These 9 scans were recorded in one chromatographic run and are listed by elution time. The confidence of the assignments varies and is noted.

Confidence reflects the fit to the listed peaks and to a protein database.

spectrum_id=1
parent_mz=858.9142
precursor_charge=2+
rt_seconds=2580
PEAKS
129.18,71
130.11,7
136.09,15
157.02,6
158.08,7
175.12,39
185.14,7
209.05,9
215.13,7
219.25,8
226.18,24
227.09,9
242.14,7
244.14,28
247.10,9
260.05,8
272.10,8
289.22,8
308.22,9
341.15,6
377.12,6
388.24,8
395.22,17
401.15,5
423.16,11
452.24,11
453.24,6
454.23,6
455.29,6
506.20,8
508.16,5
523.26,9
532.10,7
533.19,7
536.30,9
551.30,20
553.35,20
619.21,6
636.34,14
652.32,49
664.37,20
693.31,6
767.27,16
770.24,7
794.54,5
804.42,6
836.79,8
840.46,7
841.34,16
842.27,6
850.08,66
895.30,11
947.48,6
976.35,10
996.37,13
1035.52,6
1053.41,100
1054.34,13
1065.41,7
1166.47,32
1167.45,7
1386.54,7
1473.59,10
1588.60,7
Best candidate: KN[Deamidated]SGYIGTQDVTYNR [confident, 99%]
Share of listed intensity explained: 67%
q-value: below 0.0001
Fragment ions: 175.12 is y1, 289.22 is y2, 452.24 is y3, 553.35 is y4, 652.32 is y5, 767.27 is y6, 895.30 is y7, 996.37 is y8, 1053.41 is y9, 1166.47 is y10, 1386.54 is y12, 1473.59 is y13, 1588.60 is y14, 244.14 is b2, 388.24 is b4, 551.30 is b5, 664.37 is b6, 1065.41 is b10, 157.02 is y1-H2O, 158.08 is y1-NH3, 272.10 is y2-NH3, 536.30 is y4-NH3, 1035.52 is y9-H2O, 226.18 is b2-H2O, 533.19 is b5-H2O, 804.42 is b8-H2O, 523.26 is a5, 636.34 is a6, 693.31 is a7, 850.08 is prec-H2O²⁺, 136.09 is immonium Y, 1054.34 is y9 isotope, 1167.45 is y10 isotope

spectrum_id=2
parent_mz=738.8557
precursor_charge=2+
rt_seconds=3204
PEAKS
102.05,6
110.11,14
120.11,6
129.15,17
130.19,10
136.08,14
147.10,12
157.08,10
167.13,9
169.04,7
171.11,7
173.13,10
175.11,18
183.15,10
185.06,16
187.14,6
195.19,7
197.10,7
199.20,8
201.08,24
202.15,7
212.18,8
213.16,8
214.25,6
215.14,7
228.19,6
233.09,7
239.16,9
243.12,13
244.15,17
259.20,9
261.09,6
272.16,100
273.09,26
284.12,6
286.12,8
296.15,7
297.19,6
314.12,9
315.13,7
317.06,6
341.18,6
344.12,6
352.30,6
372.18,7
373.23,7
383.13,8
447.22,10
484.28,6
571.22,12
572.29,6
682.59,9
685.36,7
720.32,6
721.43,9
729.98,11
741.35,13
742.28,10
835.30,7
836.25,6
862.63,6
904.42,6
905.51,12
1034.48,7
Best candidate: EALEEYGISPDPR with an M+1 precursor [confident, 99%]
Share of listed intensity explained: 40%
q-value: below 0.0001
Fragment ions: 175.11 is y1, 272.16 is y2, 484.28 is y4, 571.22 is y5, 741.35 is y7, 904.42 is y8, 201.08 is b2, 314.12 is b3, 572.29 is b5, 905.51 is b8, 157.08 is y1-H2O, 183.15 is b2-H2O, 296.15 is b3-H2O, 102.05 is a1, 173.13 is a2, 286.12 is a3, 136.08 is immonium Y

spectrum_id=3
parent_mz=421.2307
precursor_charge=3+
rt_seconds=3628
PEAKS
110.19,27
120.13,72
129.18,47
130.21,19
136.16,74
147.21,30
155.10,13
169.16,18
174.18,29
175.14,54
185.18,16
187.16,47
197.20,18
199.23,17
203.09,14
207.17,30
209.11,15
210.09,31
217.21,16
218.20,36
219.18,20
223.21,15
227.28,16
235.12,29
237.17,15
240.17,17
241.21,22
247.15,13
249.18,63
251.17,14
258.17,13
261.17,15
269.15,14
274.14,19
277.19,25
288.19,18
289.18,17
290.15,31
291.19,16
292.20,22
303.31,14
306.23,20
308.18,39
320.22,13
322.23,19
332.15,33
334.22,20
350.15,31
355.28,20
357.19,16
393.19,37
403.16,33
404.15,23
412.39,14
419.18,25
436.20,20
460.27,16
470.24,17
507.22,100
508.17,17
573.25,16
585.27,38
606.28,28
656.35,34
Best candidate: KLIDDAVAW[Dioxidation]AK [fairly confident, 90%]
Share of listed intensity explained: 22%
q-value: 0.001
Fragment ions: 147.21 is y1, 218.20 is y2, 436.20 is y3, 507.22 is y4, 606.28 is y5, 355.28 is b3, 470.24 is b4, 585.27 is b5, 656.35 is b6, 419.18 is y3-NH3, 508.17 is y4 isotope

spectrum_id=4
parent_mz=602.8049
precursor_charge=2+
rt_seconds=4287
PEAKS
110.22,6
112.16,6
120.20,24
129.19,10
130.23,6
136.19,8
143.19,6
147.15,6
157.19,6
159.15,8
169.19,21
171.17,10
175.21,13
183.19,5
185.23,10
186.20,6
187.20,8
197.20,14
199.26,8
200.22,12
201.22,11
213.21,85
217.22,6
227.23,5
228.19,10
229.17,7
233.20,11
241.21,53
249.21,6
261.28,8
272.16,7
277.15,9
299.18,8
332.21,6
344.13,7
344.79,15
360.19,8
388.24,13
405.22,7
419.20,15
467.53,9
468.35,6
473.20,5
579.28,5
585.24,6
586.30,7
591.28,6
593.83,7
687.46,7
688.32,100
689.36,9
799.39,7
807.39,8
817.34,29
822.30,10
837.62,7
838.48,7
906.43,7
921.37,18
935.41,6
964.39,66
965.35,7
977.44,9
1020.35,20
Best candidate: [Delta:H(2)C(2)]-TLFEPGEMVR [leaning, 80%]; none of these [doubtful, 20%]
Fragment ions: 175.21 is y1, 405.22 is y3, 591.28 is y5, 688.32 is y6, 344.79 is y6²⁺, 817.34 is y7, 964.39 is y8, 241.21 is b2, 388.24 is b3, 157.19 is y1-H2O, 799.39 is y7-H2O, 213.21 is a2, 360.19 is a3, 586.30 is a5, 593.83 is prec-H2O²⁺, 120.20 is immonium F, 689.36 is y6 isotope, 965.35 is y8 isotope

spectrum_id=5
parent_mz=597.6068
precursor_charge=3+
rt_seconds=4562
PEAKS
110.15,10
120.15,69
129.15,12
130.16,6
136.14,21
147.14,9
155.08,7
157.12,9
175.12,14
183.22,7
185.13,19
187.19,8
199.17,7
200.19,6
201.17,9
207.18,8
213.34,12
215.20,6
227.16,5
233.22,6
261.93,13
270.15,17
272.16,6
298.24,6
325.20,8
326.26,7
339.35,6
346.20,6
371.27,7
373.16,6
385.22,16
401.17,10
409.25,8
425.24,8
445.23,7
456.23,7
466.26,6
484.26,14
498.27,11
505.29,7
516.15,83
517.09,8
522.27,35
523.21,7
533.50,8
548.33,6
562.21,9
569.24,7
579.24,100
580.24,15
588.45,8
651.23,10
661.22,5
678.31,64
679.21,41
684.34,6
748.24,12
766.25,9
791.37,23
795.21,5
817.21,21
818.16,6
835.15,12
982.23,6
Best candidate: [Delta:H(2)C(2)]-AGDMDYSSFLVGPSYR [fairly confident, 90%]
Share of listed intensity explained: 60%
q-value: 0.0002
Fragment ions: 175.12 is y1, 425.24 is y3, 213.34 is y3²⁺, 522.27 is y4, 579.24 is y5, 678.31 is y6, 791.37 is y7, 155.08 is b2, 270.15 is b3, 401.17 is b4, 201.17 is b4²⁺, 516.15 is b5, 766.25 is b7, 157.12 is y1-H2O, 562.21 is y5-NH3, 748.24 is b7-H2O, 373.16 is a4, 651.23 is a6, 120.15 is immonium F, 136.14 is immonium Y, 517.09 is b5 isotope, 523.21 is y4 isotope, 580.24 is y5 isotope

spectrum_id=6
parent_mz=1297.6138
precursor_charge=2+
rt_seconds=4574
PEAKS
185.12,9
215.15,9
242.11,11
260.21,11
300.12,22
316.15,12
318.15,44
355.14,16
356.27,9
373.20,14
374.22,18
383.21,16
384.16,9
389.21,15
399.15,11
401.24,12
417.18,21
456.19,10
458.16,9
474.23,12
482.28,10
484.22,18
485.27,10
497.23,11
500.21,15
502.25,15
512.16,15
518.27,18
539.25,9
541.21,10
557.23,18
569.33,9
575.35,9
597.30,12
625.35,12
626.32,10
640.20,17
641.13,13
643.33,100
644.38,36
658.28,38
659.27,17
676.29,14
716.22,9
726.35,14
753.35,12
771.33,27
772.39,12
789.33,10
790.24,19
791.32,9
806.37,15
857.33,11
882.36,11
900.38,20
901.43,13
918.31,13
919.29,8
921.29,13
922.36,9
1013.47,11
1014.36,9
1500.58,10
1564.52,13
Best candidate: TTDVTGTIELPEGVEM[Oxidation]VM[Dioxidation]PGDNIK [tentative, 40%]; none of these [tentative, 60%]
Fragment ions: 260.21 is y2, 374.22 is y3, 643.33 is y6, 806.37 is y7, 318.15 is b3, 417.18 is b4, 518.27 is b5, 575.35 is b6, 676.29 is b7, 918.31 is b9, 242.11 is y2-H2O, 625.35 is y6-H2O, 185.12 is b2-H2O, 300.12 is b3-H2O, 399.15 is b4-H2O, 500.21 is b5-H2O, 557.23 is b6-H2O, 658.28 is b7-H2O, 771.33 is b8-H2O, 900.38 is b9-H2O, 1013.47 is b10-H2O, 389.21 is a4, 789.33 is b8 or y7-NH3, 644.38 is y6 isotope, 659.27 is b7-H2O isotope, 772.39 is b8-H2O isotope, 901.43 is b9-H2O isotope, 919.29 is b9 isotope

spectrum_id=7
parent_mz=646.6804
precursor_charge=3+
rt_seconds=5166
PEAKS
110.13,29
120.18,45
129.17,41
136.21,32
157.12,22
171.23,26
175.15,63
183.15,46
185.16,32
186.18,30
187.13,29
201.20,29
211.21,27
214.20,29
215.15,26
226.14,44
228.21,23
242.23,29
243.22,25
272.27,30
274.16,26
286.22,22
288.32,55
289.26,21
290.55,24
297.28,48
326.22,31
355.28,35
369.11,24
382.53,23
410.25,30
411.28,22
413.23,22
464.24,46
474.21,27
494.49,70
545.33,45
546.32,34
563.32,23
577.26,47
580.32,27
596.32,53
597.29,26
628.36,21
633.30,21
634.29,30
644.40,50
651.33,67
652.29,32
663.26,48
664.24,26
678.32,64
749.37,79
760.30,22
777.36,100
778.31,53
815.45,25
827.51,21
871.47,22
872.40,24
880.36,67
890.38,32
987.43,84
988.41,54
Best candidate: QLLPQAIADPLNSQSWR with an M+1 precursor [confident, 99%]
Share of listed intensity explained: 36%
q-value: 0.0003
Fragment ions: 175.15 is y1, 663.26 is y5, 777.36 is y6, 890.38 is y7, 987.43 is y8, 494.49 is y8²⁺, 242.23 is b2, 355.28 is b3, 580.32 is b5, 651.33 is b6, 157.12 is y1-H2O, 760.30 is y6-NH3, 872.40 is y7-H2O, 563.32 is b5-NH3, 633.30 is b6-H2O, 214.20 is a2, 652.29 is b6 isotope, 664.24 is y5 isotope, 778.31 is y6 isotope, 988.41 is y8 isotope

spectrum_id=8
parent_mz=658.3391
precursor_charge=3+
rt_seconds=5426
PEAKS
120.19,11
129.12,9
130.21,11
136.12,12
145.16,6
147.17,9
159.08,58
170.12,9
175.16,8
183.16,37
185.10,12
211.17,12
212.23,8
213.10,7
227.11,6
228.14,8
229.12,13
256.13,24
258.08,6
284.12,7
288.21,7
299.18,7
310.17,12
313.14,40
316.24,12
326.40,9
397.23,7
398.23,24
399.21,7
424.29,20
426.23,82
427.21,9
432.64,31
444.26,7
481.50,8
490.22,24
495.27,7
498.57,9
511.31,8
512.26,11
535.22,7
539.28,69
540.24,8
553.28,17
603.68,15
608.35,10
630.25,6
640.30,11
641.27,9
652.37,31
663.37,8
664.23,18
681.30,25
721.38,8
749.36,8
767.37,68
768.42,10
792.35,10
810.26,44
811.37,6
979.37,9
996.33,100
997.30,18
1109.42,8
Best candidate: [Delta:H(2)C(2)]-TQGLLLDPIWEQENYK [fairly confident, 90%]
Share of listed intensity explained: 73%
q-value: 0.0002
Fragment ions: 147.17 is y1, 310.17 is y2, 424.29 is y3, 553.28 is y4, 681.30 is y5, 810.26 is y6, 996.33 is y7, 1109.42 is y8, 603.68 is y9²⁺, 256.13 is b2, 313.14 is b3, 426.23 is b4, 539.28 is b5, 652.37 is b6, 767.37 is b7, 432.64 is b8²⁺, 129.12 is y1-H2O, 535.22 is y4-H2O, 663.37 is y5-H2O, 664.23 is y5-NH3, 792.35 is y6-H2O, 979.37 is y7-NH3, 749.36 is b7-H2O, 228.14 is a2, 398.23 is a4, 511.31 is a5, 136.12 is immonium Y, 159.08 is immonium W, 427.21 is b4 isotope, 540.24 is b5 isotope, 768.42 is b7 isotope, 811.37 is y6 isotope, 997.30 is y7 isotope

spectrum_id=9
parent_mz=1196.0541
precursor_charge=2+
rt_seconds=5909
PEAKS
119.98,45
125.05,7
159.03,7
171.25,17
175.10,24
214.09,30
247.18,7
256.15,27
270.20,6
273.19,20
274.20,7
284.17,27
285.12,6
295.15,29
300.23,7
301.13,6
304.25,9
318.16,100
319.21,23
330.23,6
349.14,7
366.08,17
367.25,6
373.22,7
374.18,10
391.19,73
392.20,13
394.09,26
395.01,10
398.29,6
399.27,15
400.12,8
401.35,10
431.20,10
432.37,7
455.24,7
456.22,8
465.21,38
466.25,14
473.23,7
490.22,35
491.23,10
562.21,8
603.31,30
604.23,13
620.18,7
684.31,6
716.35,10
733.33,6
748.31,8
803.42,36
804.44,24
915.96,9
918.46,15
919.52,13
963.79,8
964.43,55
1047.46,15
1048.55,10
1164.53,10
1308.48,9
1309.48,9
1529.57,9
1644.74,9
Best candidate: VAFM[Oxidation]PWNGYN[Deamidated]FEDSILVSER [leaning, 70%]; VAFM[Oxidation]PWN[Deamidated]GYNFEDSILVSER [doubtful, 20%]
Fragment ions, taking the likeliest candidate: 175.10 is y1, 304.25 is y2, 391.19 is y3, 490.22 is y4, 603.31 is y5, 716.35 is y6, 803.42 is y7, 918.46 is y8, 1047.46 is y9, 1529.57 is y13, 964.43 is y16²⁺, 171.25 is b2, 318.16 is b3, 465.21 is b4, 562.21 is b5, 748.31 is b6, 373.22 is y3-H2O, 374.18 is y3-NH3, 473.23 is y4-NH3, 300.23 is b3-H2O, 119.98 is immonium F, 159.03 is immonium W, 392.20 is y3 isotope, 466.25 is b4 isotope, 491.23 is y4 isotope, 604.23 is y5 isotope, 804.44 is y7 isotope, 1048.55 is y9 isotope

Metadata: Sample: Salmonella phage SPN3US. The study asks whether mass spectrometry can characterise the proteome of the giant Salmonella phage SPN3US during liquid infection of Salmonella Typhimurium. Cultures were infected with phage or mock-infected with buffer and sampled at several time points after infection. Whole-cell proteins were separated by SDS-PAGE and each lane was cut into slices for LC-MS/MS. Sample details: material: cells; medium: M9CA medium with glucose. Proteolysis was carried out with trypsin. Tandem mass spectra were obtained on Orbitrap Fusion Lumos. Fragment m/z values are accurate only to about 0.5.